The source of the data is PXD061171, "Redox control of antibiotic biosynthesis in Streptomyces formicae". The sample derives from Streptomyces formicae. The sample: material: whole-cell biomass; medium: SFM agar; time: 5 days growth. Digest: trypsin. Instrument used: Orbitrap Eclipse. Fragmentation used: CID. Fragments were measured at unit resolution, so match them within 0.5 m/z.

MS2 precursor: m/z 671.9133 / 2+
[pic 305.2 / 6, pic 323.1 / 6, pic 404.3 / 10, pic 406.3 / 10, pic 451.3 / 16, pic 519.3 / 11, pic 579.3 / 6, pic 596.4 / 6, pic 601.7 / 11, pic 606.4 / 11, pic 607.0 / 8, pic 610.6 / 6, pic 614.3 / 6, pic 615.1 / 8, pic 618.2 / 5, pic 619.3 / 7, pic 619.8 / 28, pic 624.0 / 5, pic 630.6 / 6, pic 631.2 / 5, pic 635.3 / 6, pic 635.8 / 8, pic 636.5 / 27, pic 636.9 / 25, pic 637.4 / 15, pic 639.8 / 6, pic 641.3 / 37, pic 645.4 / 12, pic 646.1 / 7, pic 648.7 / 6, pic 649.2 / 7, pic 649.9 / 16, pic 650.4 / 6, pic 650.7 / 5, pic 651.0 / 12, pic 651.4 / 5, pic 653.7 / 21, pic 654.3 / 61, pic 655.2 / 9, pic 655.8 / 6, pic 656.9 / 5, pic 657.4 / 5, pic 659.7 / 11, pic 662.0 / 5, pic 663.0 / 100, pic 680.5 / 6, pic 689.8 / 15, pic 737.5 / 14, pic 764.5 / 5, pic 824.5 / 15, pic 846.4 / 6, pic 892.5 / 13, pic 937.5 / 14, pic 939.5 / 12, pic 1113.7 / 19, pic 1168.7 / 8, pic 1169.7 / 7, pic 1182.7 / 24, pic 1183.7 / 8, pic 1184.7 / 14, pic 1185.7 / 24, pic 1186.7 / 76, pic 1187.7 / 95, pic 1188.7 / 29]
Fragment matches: 451.3 -> y(1)+ +K(tmtpro), 579.3 -> y(2)+ +Q, 680.5 -> y(3)+ +T, 737.5 -> y(4)+ +G, 824.5 -> y(5)+ +S, 937.5 -> y(6)+ +L, 406.3 -> b(1)+ +(tmtpro)-T, 519.3 -> b(2)+ +L, 606.4 -> b(3)+ +S, 764.5 -> b(5)+ +GT, 892.5 -> b(6)+ +Q, 645.4 -> b(4)-H2O+, 663.0 -> precursor-H2O++
Suggested sequence: (tmtpro)-TLSGTQK(tmtpro) [99%]
Modifications: a TMTpro tag on the N-terminus and a TMTpro tag on K7
Formula: C46[13C]14H105N11[15N]4O18
Calculated mass: 1341.8113 Da
Precursor mass error: +0.5 ppm
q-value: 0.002
Organism: Streptomyces formicae
Measured neutral mass: 1341.812 Da